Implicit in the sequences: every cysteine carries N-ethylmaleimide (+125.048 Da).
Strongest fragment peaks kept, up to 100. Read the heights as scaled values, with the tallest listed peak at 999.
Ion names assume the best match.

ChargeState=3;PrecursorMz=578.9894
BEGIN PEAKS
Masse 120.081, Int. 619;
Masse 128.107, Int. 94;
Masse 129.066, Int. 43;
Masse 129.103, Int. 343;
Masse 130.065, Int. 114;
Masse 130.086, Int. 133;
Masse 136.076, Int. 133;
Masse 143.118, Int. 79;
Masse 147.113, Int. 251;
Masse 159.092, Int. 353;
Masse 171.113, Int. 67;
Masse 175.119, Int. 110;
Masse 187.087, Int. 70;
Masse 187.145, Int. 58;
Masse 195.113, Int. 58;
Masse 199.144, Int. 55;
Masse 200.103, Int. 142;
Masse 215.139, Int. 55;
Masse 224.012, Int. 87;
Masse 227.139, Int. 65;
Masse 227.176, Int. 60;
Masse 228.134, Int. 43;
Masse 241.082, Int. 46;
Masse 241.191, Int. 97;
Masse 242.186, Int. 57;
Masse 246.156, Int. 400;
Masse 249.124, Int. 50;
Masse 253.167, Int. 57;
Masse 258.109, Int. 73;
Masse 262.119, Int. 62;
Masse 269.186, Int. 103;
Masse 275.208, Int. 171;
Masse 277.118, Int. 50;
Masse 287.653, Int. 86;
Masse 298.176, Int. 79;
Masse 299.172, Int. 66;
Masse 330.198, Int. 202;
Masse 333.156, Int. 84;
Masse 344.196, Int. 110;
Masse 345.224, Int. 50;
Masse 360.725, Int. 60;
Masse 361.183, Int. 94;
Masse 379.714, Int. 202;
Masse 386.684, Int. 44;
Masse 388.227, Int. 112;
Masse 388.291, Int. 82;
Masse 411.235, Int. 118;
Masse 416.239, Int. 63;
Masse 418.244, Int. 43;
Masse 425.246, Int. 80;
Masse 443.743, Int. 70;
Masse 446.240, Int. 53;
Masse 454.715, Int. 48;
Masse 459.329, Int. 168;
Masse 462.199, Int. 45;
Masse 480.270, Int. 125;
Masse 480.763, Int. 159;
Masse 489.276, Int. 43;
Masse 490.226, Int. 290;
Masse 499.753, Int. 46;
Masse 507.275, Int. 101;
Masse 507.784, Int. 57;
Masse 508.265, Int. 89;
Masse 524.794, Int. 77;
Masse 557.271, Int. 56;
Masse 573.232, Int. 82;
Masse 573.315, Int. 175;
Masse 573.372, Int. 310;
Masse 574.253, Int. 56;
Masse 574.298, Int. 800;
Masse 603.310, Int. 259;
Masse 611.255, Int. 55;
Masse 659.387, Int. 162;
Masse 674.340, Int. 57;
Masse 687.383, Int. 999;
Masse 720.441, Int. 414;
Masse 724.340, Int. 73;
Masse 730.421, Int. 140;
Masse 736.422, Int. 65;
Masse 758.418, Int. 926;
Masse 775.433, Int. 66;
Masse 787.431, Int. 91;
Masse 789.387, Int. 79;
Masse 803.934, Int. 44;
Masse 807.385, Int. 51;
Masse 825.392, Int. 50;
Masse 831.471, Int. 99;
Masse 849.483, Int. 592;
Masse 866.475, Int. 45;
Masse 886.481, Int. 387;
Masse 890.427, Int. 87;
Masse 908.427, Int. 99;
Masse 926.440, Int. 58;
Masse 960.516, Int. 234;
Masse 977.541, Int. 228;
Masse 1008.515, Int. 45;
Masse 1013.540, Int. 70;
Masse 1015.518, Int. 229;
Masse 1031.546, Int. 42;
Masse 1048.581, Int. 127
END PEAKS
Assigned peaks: 147.113 is y1 +K; 275.208 is y2 +K; 388.291 is y3 +L; 459.329 is y4 +A; 573.372 is y5 +N; 720.441 is y6 +F; 360.725 is y6 2+; 849.483 is y7 +E; 425.246 is y7 2+; 977.541 is y8 +Q; 489.276 is y8 2+; 1048.581 is y9 +A; 524.794 is y9 2+; 411.235 is b3 +(+26)-LRD; 574.298 is b4 +Y; 287.653 is b4 2+; 687.383 is b5 +L; 344.196 is b5 2+; 758.418 is b6 +A; 379.714 is b6 2+; 886.481 is b7 +Q; 443.743 is b7 2+; 1015.518 is b8 +E; 508.265 is b8 2+; 674.340 is b11 2+ +FNA; 129.103 is y1-H2O; 130.086 is y1-NH3; 831.471 is y7-H2O; 416.239 is y7-H2O 2+; 960.516 is y8-NH3; 480.270 is y8-H2O 2+; 480.763 is y8-NH3 2+; 1031.546 is y9-NH3; 557.271 is b4-NH3; 499.753 is b8-NH3 2+; 659.387 is a5; 730.421 is a6; 573.315 is precursor-NH3 3+; 200.103 is internal-AQ; 242.186 is internal-LK; 249.124 is internal-EF-CO; 258.109 is internal-QE; 262.119 is internal-FN; 277.118 is internal-EF; 299.172 is internal-NAL; 333.156 is internal-FNA; 446.240 is internal-FNAL; 462.199 is internal-EFNA; 120.081 is immonium F; 136.076 is immonium Y
Shortlist:
1. (+26)-LRDYLAQEFNALKK [60%]
2. anything else [40%]

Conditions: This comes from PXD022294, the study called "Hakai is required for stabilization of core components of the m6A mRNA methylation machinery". The analysed material came from Drosophila melanogaster. Sample details: strain: S2R+; material: cells; genotype: control knockdown (lacZ dsRNA). Peptides were produced with trypsin as the protease. Acquisition: HCD on Q Exactive Plus.